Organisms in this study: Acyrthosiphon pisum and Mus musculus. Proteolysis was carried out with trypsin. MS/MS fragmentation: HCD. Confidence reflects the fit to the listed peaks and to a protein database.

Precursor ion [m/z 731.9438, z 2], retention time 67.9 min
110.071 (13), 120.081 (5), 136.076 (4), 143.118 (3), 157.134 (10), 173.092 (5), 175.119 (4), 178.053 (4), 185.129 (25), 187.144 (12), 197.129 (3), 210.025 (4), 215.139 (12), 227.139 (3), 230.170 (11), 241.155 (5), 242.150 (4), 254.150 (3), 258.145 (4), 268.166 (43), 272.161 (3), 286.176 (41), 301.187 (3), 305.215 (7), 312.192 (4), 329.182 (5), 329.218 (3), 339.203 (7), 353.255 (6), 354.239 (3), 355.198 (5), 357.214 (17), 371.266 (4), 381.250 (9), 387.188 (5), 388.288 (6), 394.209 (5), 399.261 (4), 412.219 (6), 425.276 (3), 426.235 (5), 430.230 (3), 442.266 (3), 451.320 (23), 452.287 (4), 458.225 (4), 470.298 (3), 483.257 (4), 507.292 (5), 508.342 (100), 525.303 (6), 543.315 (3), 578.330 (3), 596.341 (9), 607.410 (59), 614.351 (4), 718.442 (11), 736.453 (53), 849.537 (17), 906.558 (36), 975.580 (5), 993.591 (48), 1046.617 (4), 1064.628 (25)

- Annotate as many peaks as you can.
  157.134,a2
173.092,AT internal
185.129,b2
187.144,TL-28 internal
197.129,TL-18 internal
215.139,TL internal
254.150,LAS-18 internal
258.145,SGL internal
268.166,b3-18
272.161,LAS internal
286.176,b3
305.215,whole tag
329.182,LASG internal
357.214,ATLA internal
371.266,a4
381.250,b4-18
387.188,SGLE internal
399.261,b4
451.320,y1
452.287,b5-18
470.298,b5
508.342,y2
596.341,b7-18
607.410,y3
614.351,b7
718.442,y4-18
736.453,y4
849.537,y5
906.558,y6
975.580,y7-18
993.591,y7
1046.617,y8-18
1064.628,y8

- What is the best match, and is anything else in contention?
  IATLASGLEVGK(+304.21) (0.99)